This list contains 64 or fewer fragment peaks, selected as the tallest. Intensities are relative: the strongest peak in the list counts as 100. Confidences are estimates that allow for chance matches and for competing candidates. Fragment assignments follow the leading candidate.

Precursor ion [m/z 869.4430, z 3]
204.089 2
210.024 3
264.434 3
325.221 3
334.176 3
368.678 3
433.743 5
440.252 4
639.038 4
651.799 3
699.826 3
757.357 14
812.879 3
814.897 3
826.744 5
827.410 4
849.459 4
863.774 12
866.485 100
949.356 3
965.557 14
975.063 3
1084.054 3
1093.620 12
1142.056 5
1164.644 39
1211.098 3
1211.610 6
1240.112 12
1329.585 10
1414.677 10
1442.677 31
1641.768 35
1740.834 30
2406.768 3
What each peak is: [(325.22, "b3"), (433.74, "y8²⁺"), (440.25, "b4"), (757.36, "b12²⁺"), (812.88, "b13-NH3²⁺"), (826.74, "y21³⁺"), (849.46, "y8-NH3"), (863.77, "precursor-NH3³⁺"), (866.49, "y8"), (965.56, "y9"), (1084.05, "y18²⁺"), (1093.62, "y10"), (1164.64, "y11"), (1329.59, "b10"), (1414.68, "a11"), (1442.68, "b11"), (1641.77, "b13"), (1740.83, "b14")]
Rank 1: KPVDEYKDC[+57.0215]H[+57.0215]LAQVPSHTVVAR, very low, 15%; KPVDEYK[+57.0215]DC[+57.0215]HLAQVPSHTVVAR, very low, 10%; KPVDE[+57.0215]YKDC[+57.0215]HLAQVPSHTVVAR, very low, 5%
Measured neutral mass: 2605.307 Da

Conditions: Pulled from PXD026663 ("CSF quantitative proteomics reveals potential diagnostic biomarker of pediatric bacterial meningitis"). The sample was sourced from Homo sapiens. Recorded for this sample: material: cerebrospinal fluid. For digestion, trypsin was used. Mass spectrometer used: Q Exactive. Peaks come from MaxQuant's processed lists, in which most multiply charged fragments are given as 1+.